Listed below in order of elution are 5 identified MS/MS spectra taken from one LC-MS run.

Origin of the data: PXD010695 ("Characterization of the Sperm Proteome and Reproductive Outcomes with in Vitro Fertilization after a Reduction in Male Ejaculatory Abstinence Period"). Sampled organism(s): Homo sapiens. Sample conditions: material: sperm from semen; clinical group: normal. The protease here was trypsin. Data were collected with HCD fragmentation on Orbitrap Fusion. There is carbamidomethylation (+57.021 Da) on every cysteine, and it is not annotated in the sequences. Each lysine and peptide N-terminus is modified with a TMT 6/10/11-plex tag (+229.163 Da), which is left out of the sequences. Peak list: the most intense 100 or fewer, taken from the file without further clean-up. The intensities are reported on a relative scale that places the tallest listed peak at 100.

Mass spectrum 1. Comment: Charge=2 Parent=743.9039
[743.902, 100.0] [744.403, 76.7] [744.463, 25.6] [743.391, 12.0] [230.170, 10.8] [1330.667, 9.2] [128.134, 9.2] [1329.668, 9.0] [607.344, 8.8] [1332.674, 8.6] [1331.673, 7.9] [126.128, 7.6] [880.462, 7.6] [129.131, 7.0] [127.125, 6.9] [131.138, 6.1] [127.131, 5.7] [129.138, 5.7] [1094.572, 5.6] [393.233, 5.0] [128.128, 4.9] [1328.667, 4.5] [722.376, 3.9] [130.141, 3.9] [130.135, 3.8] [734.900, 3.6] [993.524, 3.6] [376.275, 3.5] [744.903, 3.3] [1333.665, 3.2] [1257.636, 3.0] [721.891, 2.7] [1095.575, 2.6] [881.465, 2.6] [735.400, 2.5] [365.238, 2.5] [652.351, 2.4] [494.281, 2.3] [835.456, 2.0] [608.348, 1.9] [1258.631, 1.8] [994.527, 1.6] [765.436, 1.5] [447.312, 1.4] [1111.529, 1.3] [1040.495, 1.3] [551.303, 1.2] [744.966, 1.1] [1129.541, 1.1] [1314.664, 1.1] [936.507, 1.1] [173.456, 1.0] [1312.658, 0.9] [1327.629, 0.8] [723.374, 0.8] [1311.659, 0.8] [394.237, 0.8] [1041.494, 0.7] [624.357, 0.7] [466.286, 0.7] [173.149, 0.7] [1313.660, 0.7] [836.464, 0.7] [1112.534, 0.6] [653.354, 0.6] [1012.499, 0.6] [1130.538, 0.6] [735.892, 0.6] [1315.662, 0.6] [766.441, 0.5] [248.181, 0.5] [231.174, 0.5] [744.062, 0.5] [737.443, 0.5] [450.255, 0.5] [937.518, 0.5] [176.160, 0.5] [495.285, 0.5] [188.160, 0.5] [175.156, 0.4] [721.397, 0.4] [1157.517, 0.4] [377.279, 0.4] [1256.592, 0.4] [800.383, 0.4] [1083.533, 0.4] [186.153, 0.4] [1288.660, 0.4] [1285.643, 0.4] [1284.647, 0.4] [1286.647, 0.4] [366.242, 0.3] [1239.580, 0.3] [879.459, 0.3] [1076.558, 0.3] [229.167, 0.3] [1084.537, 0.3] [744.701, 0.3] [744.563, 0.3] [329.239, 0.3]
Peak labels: y1 at 376.275, y2 at 447.312, y3 at 607.344, y4 at 722.376, y5 at 835.456, y6 at 936.507, y7 at 993.524, y8 at 1094.572, b1 at 393.233, b2 at 494.281, b3 at 551.303, b4 at 652.351, b5 at 765.436, b6 at 880.462, b7 at 1040.495, b8 at 1111.529, y8-H2O at 1076.558, a1 at 365.238, a2 at 466.286, a4 at 624.357, a5 at 737.443, a7 at 1012.499, a8 at 1083.533, precursor-H2O²⁺ at 734.900, precursor²⁺ at 743.902, whole tag at 230.170, reporter at 126.128, reporter at 127.125, reporter at 127.131, reporter at 128.128, reporter at 128.134, reporter at 129.131, reporter at 129.138, reporter at 130.135, reporter at 130.141, reporter at 131.138, whole tag iso1 at 231.174, a1 iso1 at 366.242, y1 iso1 at 377.279, b1 iso1 at 394.237, b2 iso1 at 495.285, y3 iso1 at 608.348, b4 iso1 at 653.354, y4 iso1 at 723.374, precursor-H2O²⁺ iso1 at 735.400, precursor²⁺ iso1 at 744.403, b5 iso1 at 766.441, y5 iso1 at 836.464, b6 iso1 at 881.465, y6 iso1 at 937.518, y7 iso1 at 994.527, b7 iso1 at 1041.494, a8 iso1 at 1084.537, y8 iso1 at 1095.575, b8 iso1 at 1112.534
Likeliest peptide: YTGTLDCAK
Assignment confidence: 99%
Competing matches: nothing close
Calculated monoisotopic mass: 1485.7903 Da | Cleavages seen: 8 of 8 | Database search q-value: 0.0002 | Source protein: Mitochondrial carnitine/acylcarnitine carrier protein (SLC25A20, O43772) | Location: 149-157 | Observed mass: 1485.793 Da

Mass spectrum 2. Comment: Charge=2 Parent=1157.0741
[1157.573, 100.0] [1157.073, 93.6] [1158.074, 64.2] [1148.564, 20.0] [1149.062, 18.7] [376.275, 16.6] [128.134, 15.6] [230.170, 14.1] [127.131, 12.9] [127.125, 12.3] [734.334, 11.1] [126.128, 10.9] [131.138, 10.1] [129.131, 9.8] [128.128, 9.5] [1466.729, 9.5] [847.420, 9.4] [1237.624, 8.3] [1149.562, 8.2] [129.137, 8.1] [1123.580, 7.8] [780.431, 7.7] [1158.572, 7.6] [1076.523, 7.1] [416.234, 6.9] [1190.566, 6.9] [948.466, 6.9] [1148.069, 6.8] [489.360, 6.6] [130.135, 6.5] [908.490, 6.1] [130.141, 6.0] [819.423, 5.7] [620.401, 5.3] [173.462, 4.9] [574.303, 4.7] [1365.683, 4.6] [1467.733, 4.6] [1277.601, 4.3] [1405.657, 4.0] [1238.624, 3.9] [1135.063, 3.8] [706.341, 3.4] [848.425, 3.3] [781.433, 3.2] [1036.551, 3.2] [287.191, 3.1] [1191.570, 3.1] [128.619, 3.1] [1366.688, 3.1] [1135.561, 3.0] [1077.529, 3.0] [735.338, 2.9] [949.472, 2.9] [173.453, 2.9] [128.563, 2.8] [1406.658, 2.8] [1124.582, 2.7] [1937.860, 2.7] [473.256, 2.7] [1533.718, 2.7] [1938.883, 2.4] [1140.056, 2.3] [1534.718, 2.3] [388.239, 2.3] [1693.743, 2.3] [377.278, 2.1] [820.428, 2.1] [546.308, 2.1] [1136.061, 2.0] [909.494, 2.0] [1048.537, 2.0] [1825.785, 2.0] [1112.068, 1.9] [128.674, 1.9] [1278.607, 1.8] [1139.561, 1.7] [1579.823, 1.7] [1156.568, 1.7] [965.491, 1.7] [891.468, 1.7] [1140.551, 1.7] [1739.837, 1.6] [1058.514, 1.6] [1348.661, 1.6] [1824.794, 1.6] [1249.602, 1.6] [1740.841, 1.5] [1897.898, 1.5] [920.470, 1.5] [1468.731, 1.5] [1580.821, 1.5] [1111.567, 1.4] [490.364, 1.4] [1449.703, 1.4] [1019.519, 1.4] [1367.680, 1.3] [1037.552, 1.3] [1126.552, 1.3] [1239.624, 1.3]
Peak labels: y1 at 376.275, y2 at 489.360, y3 at 620.401, y4 at 780.431, y5 at 908.490, y6 at 1036.551, y7 at 1123.580, y8 at 1237.624, y9 at 1365.683, y10 at 1466.729, y11 at 1579.823, y12 at 1739.837, y14 at 1897.898, b1 at 287.191, b2 at 416.234, b3 at 473.256, b4 at 574.303, b5 at 734.334, b6 at 847.420, b7 at 948.466, b8 at 1076.523, b9 at 1190.566, b10 at 1277.601, b11 at 1405.657, b12 at 1533.718, b13 at 1693.743, b14 at 1824.794, b15 at 1937.860, y5-NH3 at 891.468, y6-NH3 at 1019.519, y9-NH3 at 1348.661, y10-NH3 at 1449.703, b8-H2O at 1058.514, a2 at 388.239, a4 at 546.308, a5 at 706.341, a6 at 819.423, a7 at 920.470, a8 at 1048.537, a10 at 1249.602, precursor-H2O²⁺ at 1148.069, precursor-NH3²⁺ at 1148.564, precursor²⁺ at 1157.073, whole tag at 230.170, reporter at 126.128, reporter at 127.125, reporter at 127.131, reporter at 128.128, reporter at 128.134, reporter at 129.131, reporter at 129.137, reporter at 130.135, reporter at 130.141, reporter at 131.138, y1 iso1 at 377.278, y2 iso1 at 490.364, b5 iso1 at 735.338, y4 iso1 at 781.433, a6 iso1 at 820.428, b6 iso1 at 848.425, y5 iso1 at 909.494, b7 iso1 at 949.472, y6 iso1 at 1037.552, b8 iso1 at 1077.529, y7 iso1 at 1124.582, precursor-NH3²⁺ iso1 at 1149.062, precursor-NH3²⁺ iso2 at 1149.562, precursor²⁺ iso1 at 1157.573, precursor²⁺ iso2 at 1158.074, precursor²⁺ iso3 at 1158.572, b9 iso1 at 1191.570, y8 iso1 at 1238.624, y8 iso2 at 1239.624, b10 iso1 at 1278.607, y9 iso1 at 1366.688, y9 iso2 at 1367.680, b11 iso1 at 1406.658, y10 iso1 at 1467.733, y10 iso2 at 1468.731, b12 iso1 at 1534.718, y11 iso1 at 1580.821, y12 iso1 at 1740.841, b14 iso1 at 1825.785
Likeliest peptide: GEGTCITQNSQQCMLK
Assignment confidence: 99%
Competing matches: nothing close
Calculated monoisotopic mass: 2312.1329 Da | Cleavages seen: 15 of 15 | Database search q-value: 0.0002 | Source protein: Acrosomal protein SP-10 (ACRV1, P26436) | Location: 205-220 | Observed mass: 2312.134 Da

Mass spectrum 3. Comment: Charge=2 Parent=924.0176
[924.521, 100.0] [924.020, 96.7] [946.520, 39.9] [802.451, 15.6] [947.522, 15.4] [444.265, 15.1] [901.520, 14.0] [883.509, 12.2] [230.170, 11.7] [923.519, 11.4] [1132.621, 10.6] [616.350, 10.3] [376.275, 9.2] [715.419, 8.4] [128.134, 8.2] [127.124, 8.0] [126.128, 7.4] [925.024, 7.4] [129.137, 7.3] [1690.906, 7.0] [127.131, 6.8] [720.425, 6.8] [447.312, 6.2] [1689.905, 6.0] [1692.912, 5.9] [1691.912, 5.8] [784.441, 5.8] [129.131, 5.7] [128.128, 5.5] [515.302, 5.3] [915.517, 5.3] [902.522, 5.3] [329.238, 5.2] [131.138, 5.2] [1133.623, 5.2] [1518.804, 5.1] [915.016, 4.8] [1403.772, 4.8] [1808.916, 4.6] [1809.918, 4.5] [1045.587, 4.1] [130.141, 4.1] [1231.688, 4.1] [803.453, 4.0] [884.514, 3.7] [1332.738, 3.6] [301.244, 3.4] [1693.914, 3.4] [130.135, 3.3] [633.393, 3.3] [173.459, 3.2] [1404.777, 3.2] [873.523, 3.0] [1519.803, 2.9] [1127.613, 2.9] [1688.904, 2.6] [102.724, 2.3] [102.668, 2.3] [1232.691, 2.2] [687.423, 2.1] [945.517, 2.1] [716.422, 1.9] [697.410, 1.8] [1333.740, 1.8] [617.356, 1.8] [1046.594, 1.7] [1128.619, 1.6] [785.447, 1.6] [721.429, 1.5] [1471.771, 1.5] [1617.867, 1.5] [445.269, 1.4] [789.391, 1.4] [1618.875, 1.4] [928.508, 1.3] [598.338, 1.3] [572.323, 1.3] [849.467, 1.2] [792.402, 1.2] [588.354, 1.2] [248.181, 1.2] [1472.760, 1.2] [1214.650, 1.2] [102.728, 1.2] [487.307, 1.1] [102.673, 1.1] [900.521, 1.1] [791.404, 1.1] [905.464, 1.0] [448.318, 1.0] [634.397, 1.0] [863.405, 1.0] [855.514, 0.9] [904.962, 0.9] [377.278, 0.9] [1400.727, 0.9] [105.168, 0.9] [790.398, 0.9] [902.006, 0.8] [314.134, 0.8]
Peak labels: y1 at 376.275, y2 at 447.312, y3 at 633.393, y4 at 720.425, y5 at 849.467, y6 at 946.520, y7 at 1045.587, y8 at 1132.621, y9 at 1231.688, y10 at 1332.738, y11 at 1403.772, y12 at 1518.804, b1 at 329.238, b2 at 444.265, b3 at 515.302, b4 at 616.350, b5 at 715.419, b6 at 802.451, b7 at 901.520, b9 at 1127.613, b10 at 1214.650, b11 at 1400.727, b12 at 1471.771, y6-H2O at 928.508, b4-H2O at 598.338, b5-H2O at 697.410, b6-H2O at 784.441, b7-H2O at 883.509, a1 at 301.244, a3 at 487.307, a4 at 588.354, a5 at 687.423, a7 at 873.523, precursor-H2O²⁺ at 915.016, precursor²⁺ at 924.020, PES internal at 314.134, whole tag at 230.170, reporter at 126.128, reporter at 127.124, reporter at 127.131, reporter at 128.128, reporter at 128.134, reporter at 129.131, reporter at 129.137, reporter at 130.135, reporter at 130.141, reporter at 131.138, y1 iso1 at 377.278, b2 iso1 at 445.269, y2 iso1 at 448.318, b4 iso1 at 617.356, y3 iso1 at 634.397, b5 iso1 at 716.422, y4 iso1 at 721.429, b6-H2O iso1 at 785.447, b6 iso1 at 803.453, b7-H2O iso1 at 884.514, b7 iso1 at 902.522, precursor-H2O²⁺ iso1 at 915.517, precursor²⁺ iso1 at 924.521, precursor²⁺ iso2 at 925.024, y6 iso1 at 947.522, y7 iso1 at 1046.594, b9 iso1 at 1128.619, y8 iso1 at 1133.623, y9 iso1 at 1232.691, y10 iso1 at 1333.740, y11 iso1 at 1404.777, y12 iso1 at 1519.803
Likeliest peptide: VDATVSVPESWAK
Assignment confidence: 99%
Competing matches: nothing close
Calculated monoisotopic mass: 1846.0242 Da | Cleavages seen: 12 of 12 | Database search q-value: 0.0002 | Source protein: Tektin-3 (TEKT3, Q9BXF9) | Location: 290-302 | Observed mass: 1846.021 Da

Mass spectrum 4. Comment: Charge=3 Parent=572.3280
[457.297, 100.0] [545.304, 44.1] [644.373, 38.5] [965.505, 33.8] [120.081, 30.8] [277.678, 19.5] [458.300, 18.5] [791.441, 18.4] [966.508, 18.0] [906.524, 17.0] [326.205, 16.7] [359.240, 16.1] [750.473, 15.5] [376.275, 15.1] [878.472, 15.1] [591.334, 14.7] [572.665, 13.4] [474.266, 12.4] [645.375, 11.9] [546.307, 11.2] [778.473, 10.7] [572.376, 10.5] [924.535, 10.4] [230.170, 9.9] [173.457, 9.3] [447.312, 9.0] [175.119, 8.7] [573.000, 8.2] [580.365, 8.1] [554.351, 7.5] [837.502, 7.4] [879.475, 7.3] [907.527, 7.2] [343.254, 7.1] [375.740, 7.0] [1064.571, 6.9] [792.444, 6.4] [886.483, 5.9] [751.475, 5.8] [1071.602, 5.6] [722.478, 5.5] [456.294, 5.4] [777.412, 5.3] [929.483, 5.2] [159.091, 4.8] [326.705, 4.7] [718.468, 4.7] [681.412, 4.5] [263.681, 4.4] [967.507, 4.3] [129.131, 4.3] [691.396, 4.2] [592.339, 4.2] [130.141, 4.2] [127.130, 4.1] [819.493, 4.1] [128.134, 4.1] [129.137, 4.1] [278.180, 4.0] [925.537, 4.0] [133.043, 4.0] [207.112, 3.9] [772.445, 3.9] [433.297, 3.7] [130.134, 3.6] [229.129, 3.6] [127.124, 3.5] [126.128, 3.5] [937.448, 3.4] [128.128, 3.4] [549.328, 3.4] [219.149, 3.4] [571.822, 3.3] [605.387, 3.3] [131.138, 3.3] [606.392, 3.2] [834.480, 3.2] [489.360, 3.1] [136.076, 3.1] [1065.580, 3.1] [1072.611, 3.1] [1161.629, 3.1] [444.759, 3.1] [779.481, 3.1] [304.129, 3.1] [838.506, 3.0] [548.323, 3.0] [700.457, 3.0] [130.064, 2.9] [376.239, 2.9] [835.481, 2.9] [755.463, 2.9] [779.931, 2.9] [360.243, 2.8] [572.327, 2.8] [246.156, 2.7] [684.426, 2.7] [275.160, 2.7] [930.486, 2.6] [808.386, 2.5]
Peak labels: y1 at 175.119, y2 at 246.156, y3 at 359.240, y4 at 474.266, y5 at 545.304, y6 at 644.373, y7 at 791.441, y8 at 878.472, y9 at 965.505, y10 at 1064.571, y11 at 1161.629, b1 at 343.254, b2 at 457.297, b3 at 554.351, b5 at 750.473, b6 at 837.502, b7 at 924.535, b8 at 1071.602, y2-NH3 at 229.129, b6-H2O at 819.493, b7-H2O at 906.524, a5 at 722.478, precursor³⁺ at 572.327, F immonium at 120.081, whole tag at 230.170, reporter at 126.128, reporter at 127.124, reporter at 127.130, reporter at 128.128, reporter at 128.134, reporter at 129.131, reporter at 129.137, reporter at 130.134, reporter at 130.141, reporter at 131.138, y3 iso1 at 360.243, b2 iso1 at 458.300, y5 iso1 at 546.307, y6 iso1 at 645.375, b5 iso1 at 751.475, y7 iso1 at 792.444, b6 iso1 at 838.506, y8 iso1 at 879.475, b7-H2O iso1 at 907.527, b7 iso1 at 925.537, y9 iso1 at 966.508, y9 iso2 at 967.507, y10 iso1 at 1065.580, b8 iso1 at 1072.611
Likeliest peptide: LNPPVSSFVADIAR
Assignment confidence: 99%
Competing matches: nothing close
Calculated monoisotopic mass: 1713.9617 Da | Cleavages seen: 13 of 13 | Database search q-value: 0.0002 | Source protein: Dynein axonemal heavy chain 2 (DNAH2, Q9P225) | Location: 980-993 | Observed mass: 1713.962 Da

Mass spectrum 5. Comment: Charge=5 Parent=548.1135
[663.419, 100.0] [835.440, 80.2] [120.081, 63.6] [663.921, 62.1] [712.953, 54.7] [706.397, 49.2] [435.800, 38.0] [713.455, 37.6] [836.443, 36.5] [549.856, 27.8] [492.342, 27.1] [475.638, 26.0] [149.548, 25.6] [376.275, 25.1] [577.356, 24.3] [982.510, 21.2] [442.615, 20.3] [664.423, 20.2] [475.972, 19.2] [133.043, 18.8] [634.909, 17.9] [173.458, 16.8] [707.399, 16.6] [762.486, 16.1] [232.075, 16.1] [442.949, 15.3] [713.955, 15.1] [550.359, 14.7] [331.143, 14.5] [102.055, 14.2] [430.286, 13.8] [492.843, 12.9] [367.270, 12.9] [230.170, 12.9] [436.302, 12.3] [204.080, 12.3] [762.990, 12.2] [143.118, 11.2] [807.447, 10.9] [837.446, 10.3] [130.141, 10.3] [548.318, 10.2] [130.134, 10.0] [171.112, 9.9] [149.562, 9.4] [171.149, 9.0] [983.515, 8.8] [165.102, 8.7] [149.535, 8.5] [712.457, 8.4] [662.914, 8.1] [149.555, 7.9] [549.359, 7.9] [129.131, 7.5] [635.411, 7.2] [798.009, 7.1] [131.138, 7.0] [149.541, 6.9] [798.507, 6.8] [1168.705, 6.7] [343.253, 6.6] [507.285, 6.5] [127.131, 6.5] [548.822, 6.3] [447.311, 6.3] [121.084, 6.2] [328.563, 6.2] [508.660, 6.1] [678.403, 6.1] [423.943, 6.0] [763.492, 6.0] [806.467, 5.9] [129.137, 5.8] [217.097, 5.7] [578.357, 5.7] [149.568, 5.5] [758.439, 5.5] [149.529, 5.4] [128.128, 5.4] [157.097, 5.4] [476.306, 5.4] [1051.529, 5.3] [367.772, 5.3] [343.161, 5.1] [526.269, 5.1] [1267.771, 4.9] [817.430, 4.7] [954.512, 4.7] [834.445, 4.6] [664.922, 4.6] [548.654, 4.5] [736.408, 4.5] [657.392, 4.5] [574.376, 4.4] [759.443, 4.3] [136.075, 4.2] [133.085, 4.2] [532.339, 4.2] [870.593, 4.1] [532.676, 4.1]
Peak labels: y1 at 376.275, y2²⁺ at 367.270, y3 at 870.593, y3²⁺ at 435.800, y4²⁺ at 492.342, y4³⁺ at 328.563, y5²⁺ at 549.856, y7²⁺ at 634.909, y8²⁺ at 663.419, y8³⁺ at 442.615, y9²⁺ at 712.953, y9³⁺ at 475.638, y10²⁺ at 762.486, y10³⁺ at 508.660, y11²⁺ at 798.009, y11³⁺ at 532.339, b1 at 343.253, b2 at 430.286, b3 at 577.356, b4 at 706.397, b5 at 835.440, b6 at 982.510, b5-H2O at 817.430, a4 at 678.403, a5 at 807.447, a6 at 954.512, AV-CO internal at 143.118, VG internal at 157.097, AV internal at 171.112, CA-CO internal at 204.080, CA internal at 232.075, CAV internal at 331.143, GGLD internal at 343.161, E immonium at 102.055, F immonium at 120.081, C(cam) immonium at 133.043, whole tag at 230.170, reporter at 127.131, reporter at 128.128, reporter at 129.131, reporter at 129.137, reporter at 130.134, reporter at 130.141, reporter at 131.138, F immonium iso1 at 121.084, y2²⁺ iso1 at 367.772, y3²⁺ iso1 at 436.302, y8³⁺ iso1 at 442.949, y9³⁺ iso1 at 475.972, y9³⁺ iso2 at 476.306, y4²⁺ iso1 at 492.843, y11³⁺ iso1 at 532.676, y5²⁺ iso1 at 550.359, b3 iso1 at 578.357, y7²⁺ iso1 at 635.411, y8²⁺ iso1 at 663.921, y8²⁺ iso2 at 664.423, y8²⁺ iso3 at 664.922, b4 iso1 at 707.399, y9²⁺ iso1 at 713.455, y9²⁺ iso2 at 713.955, y10²⁺ iso1 at 762.990, y10²⁺ iso2 at 763.492, y11²⁺ iso1 at 798.507, b5 iso1 at 836.443, b5 iso2 at 837.446, b6 iso1 at 983.515
Likeliest peptide: ISFEEFCAVVGGLDIHKK
Assignment confidence: 99%
Competing matches: nothing close
Calculated monoisotopic mass: 2735.5289 Da | Cleavages seen: 16 of 17 | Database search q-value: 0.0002 | Source protein: Calcineurin subunit B type 1 (PPP3R1, P63098) | Location: 148-165 | Observed mass: 2735.531 Da